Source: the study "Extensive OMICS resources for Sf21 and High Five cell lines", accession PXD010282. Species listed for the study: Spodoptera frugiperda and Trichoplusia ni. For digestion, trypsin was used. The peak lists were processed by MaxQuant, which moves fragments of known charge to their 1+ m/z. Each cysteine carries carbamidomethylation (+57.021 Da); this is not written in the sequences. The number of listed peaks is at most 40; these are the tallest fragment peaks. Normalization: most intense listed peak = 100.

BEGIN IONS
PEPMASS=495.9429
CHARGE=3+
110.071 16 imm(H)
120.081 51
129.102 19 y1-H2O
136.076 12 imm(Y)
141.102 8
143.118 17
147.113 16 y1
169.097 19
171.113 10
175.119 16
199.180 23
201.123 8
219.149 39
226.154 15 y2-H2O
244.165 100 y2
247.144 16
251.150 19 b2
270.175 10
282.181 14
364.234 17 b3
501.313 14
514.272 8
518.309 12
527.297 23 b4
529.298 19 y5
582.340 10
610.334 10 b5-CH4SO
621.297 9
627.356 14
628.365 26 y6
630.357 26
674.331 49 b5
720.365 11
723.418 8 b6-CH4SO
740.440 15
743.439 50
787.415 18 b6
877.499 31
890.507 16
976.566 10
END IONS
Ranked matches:
- IHLYM[Oxidation]LAVGIDPK | 0.99
PTMs: oxidation on M5
Elemental formula: C69H112N16O18S
Calculated monoisotopic mass: 1484.8061 Da
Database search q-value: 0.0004
Observed mass: 1484.807 Da